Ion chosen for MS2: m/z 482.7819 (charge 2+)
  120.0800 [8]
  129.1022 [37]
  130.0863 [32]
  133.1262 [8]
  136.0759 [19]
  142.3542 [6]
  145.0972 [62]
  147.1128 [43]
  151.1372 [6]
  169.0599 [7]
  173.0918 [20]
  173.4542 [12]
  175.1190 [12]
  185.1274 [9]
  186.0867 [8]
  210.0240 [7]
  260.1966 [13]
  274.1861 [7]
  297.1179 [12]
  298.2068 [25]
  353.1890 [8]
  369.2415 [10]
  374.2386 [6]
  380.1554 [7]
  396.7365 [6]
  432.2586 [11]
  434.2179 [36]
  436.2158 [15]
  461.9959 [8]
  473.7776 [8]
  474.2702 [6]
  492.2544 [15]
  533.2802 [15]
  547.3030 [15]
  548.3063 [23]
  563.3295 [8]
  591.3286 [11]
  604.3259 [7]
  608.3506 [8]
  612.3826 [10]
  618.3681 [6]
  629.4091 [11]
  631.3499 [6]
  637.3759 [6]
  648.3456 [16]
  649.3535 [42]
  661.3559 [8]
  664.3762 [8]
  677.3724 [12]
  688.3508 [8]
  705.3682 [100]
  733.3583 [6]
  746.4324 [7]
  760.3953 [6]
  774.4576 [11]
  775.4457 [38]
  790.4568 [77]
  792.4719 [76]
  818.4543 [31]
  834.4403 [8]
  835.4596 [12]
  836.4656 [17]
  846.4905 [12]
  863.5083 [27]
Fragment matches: 147.1128 = y1 +K | 260.1966 = y2 +L | 374.2386 = y3 +N | 629.4091 = y5 +RV | 792.4719 = y6 +Y | 396.7365 = y6(2+) | 863.5083 = y7 +A | 432.2586 = y7(2+) | 173.0918 = b2 +TA | 492.2544 = b4 +YR | 591.3286 = b5 +V | 705.3682 = b6 +N | 353.1890 = b6(2+) | 818.4543 = b7 +L | 129.1022 = y1-18 | 130.0863 = y1-17 | 612.3826 = y5-17 | 775.4457 = y6-17 | 846.4905 = y7-17 | 145.0972 = a2 | 563.3295 = a5 | 677.3724 = a6 | 790.4568 = a7 | 473.7776 = p-18(2+) | 474.2702 = p-17(2+) | 533.2802 = internal-YRVN | 136.0759 = immonium Y
Match: TAYRVNLK
Probability correct: 99%
Share of listed intensity explained: 63%; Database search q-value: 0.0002; Observed mass: 963.549 Da; Order taken from the database: none

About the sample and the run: Digested with trypsin. Instrument used: Orbitrap Fusion. Fragmentation used: HCD.